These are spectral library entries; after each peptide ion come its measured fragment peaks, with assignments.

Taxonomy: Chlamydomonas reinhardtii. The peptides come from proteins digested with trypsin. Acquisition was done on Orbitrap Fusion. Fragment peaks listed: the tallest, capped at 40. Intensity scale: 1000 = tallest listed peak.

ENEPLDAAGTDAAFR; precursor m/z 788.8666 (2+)
150.781=288, 150.784=292, 150.787=254, 173.475=243, 173.490=297
183.149=311 int PL-CO, 211.144=288 int PL, 226.082=445 b2-H2O+, 244.092=300 b2+, 244.902=220
269.779=208, 314.146=220, 326.171=526 int PLD, 338.098=208, 373.136=324 b3+
410.004=203, 452.177=268 b4-H2O+, 464.261=279 y4+, 496.266=201, 593.794=375 y12-H2O++
602.801=746 y12++, 628.299=555, 727.274=208, 737.358=973 y7+, 808.395=953 y8+
819.492=201, 879.431=845 y9+, 994.459=882 y10+, 1101.447=210, 1107.540=322 y11+
1112.752=211, 1143.791=221, 1204.593=1000 y12+, 1230.687=208, 1234.059=204
1236.298=211, 1286.121=200, 1294.440=212, 1465.168=204, 1517.240=228
Confidence: high

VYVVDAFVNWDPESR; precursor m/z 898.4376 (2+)
226.118=267, 235.144=646 a2+, 263.139=615 b2+, 270.263=226, 345.177=279
362.208=369 b3+, 463.702=252, 488.246=1000 y4+, 554.909=232, 656.959=232
675.858=257, 676.359=517, 714.755=295, 719.872=405, 789.355=277 y6+
812.098=243, 860.056=243, 869.218=231, 889.925=291 parent-NH3++, 903.398=328 y7+
931.854=248, 981.786=246, 998.498=329, 999.498=371, 1002.463=473 y8+
1003.864=231, 1097.563=570, 1149.531=321 y9+, 1335.595=433 y11+, 1336.752=278
1350.708=576, 1352.615=288, 1370.672=251, 1427.446=234, 1463.849=228
1483.833=246, 1543.058=272, 1561.686=229, 1768.408=238, 1783.377=234
Confidence: high

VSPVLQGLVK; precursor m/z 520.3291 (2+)
72.081=548 V immonium, 84.081=48 K-NH3 immonium, 86.097=73 L/I immonium, 101.071=28 Q immonium, 129.102=79 y1-H2O+
130.086=64 y1-NH3+, 147.113=175 y1+, 157.097=35 int SP-CO, 159.112=321 a2+, 167.055=40
169.133=653 int PV-CO, 185.092=48 int SP, 187.107=240 b2+, 197.128=426 int PV, 242.149=32 int LQ
246.181=80 y2+, 266.149=46 b3-H2O+, 284.160=47 b3+, 299.061=96, 299.170=91 int LQG
300.061=108, 310.212=67 int PVL, 384.261=58, 398.237=47 int VLQG, 412.254=55 int LQGL
416.287=173 y4+, 427.278=731 y8++, 438.268=53 int PVLQ, 483.328=40, 495.292=63 int PVLQG
511.325=56 parent-H2O++, 527.316=77 y5-NH3+, 544.343=173 y5+, 580.381=53, 608.375=118 int PVLQGL
657.427=1000 y6+, 707.443=72, 756.495=438 y7+, 853.548=357 y8+, 940.576=46 y9+
Confidence: high

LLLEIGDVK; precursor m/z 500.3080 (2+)
129.102=61 y1-H2O+, 199.175=70, 199.180=977 a2+, 227.175=393 b2+, 243.134=158 int LE
246.181=314 y2+, 250.424=64, 265.560=60, 274.137=58, 278.207=58
284.221=59, 294.103=64, 327.245=58, 329.184=58, 332.053=61
356.217=63 int LLE, 382.150=61, 414.385=59, 418.229=190 y4+, 431.148=59
441.308=67 a4+, 469.302=88 b4+, 471.590=62, 478.631=65, 487.154=63
490.702=65, 495.206=60, 508.336=58, 509.784=58, 528.267=72
531.314=275 y5+, 623.274=60, 639.287=64, 660.357=263 y6+, 678.580=61
732.970=60, 756.294=58, 773.440=1000 y7+, 886.524=146 y8+, 934.502=59
Confidence: high

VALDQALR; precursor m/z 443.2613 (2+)
143.118=409 a2+, 157.097=63, 157.133=95, 158.092=47 y1-NH3+, 171.113=334 b2+
171.149=104, 173.485=102, 175.119=338 y1+, 185.092=79, 199.180=351
201.123=86 int LD-CO, 205.100=86, 213.087=64, 215.139=66, 227.175=82
229.118=57 int LD, 271.176=62 y2-NH3+, 288.202=69 y2+, 312.178=68, 358.709=52
359.240=104 y3+, 369.703=60, 428.214=72 int ALDQ, 473.283=72, 482.283=179
485.748=53, 487.299=553 y4+, 541.263=47, 541.765=56, 544.321=75
550.269=66, 602.326=657 y5+, 657.405=71, 667.363=274, 686.427=73
715.410=1000 y6+, 738.400=251, 757.421=46, 786.447=615 y7+, 869.441=120
Confidence: high

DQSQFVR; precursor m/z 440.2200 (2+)
70.066=160, 72.081=185 V immonium, 84.045=142 Q-NH3 immonium, 86.097=335, 88.040=603 a1+
101.072=120 Q immonium, 115.051=122, 129.102=169, 133.061=929, 136.075=117
159.113=112, 175.119=586 y1+, 216.098=131 a2+, 244.092=152 b2+, 274.187=111 y2+
421.256=360 y3+, 549.309=290 y4+, 636.350=1000 y5+
Confidence: high